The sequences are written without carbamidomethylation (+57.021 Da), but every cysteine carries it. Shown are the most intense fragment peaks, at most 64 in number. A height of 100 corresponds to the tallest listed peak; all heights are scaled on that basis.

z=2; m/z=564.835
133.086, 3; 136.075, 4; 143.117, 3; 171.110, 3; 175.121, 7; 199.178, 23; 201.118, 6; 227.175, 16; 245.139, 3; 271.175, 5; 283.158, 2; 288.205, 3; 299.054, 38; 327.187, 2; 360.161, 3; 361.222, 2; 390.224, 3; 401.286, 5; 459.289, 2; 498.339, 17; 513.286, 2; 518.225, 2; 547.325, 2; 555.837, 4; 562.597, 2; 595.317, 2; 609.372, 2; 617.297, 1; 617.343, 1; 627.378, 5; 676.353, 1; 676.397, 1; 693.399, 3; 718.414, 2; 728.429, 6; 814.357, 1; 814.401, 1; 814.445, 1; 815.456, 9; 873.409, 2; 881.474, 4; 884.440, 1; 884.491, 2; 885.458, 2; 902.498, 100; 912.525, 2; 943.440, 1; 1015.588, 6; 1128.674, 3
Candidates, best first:
1. LLSSTEPILR (0.99)
Elemental formula: C50H89N13O16 | Calculated mass: 1127.6550 Da | Share of listed intensity explained: 66% | Bonds covered: 9 of 9 | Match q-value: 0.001 | Source protein: Fumarylacetoacetase (LOC101492789, A0A1S2XAD1) | Protein positions: 94-103 | Measured neutral mass: 1127.655 Da | Order taken from the database: none
Identified fragments:
175.121  y1
199.178  a2
227.175  b2
271.175  y2-17
288.205  y2
401.286  y3
498.339  y4
555.837  precursor-18(2+)
609.372  y5-18
627.378  y5
728.429  y6
815.456  y7
884.491  y8-18
885.458  y8-17
902.498  y8
1015.588  y9

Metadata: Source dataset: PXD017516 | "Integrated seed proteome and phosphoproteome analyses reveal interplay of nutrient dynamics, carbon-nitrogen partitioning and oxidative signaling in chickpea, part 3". This sample is of Cicer arietinum origin. Digestion of the proteins employed trypsin. The measurements were made on TripleTOF 6600.